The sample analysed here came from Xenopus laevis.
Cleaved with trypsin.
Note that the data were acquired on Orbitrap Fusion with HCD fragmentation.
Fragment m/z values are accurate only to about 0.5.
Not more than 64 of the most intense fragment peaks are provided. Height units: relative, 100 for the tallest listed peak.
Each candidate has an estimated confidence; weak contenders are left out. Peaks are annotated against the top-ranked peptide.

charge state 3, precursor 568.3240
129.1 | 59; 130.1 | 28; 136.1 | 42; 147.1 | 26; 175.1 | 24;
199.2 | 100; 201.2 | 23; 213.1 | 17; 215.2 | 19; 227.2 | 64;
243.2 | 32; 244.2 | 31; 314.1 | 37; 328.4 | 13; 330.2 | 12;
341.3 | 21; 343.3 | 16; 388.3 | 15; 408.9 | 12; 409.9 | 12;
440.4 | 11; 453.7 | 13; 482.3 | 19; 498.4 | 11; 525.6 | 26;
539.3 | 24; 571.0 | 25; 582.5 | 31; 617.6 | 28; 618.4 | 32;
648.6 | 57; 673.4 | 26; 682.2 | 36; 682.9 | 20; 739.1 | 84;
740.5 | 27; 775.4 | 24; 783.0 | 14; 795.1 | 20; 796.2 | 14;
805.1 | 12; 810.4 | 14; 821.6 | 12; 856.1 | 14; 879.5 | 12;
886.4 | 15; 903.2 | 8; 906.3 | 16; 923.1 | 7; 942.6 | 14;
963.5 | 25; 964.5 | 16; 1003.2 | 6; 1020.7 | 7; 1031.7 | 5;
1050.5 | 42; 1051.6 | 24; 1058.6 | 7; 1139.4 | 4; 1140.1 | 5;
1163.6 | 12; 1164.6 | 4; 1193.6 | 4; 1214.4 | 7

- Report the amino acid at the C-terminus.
  Residue: arginine (R).

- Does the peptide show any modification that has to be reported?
  No, none to report.

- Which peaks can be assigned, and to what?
  y1 +R (175.1); y3 2+ +HL (213.1); y4 +N (539.3); y6 +HV (775.4); y6 2+ (388.3); y8 +ST (963.5); y8 2+ (482.3); y9 +S (1050.5); y9 2+ (525.6); y10 +I (1163.6); y10 2+ (582.5); y12 2+ +EA (682.2); y13 2+ +L (739.1); b2 +LL (227.2); b7 (740.5); y12-H2O 2+ (673.4); a2 (199.2); y8 isotope (964.5); y9 isotope (1051.6)

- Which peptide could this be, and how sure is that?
  LLLEAISSTHVNHLR
Conf.: 99%

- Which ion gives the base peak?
  m/z 199.2 = a2; the first 2 residues (LL), charge 1+, minus CO.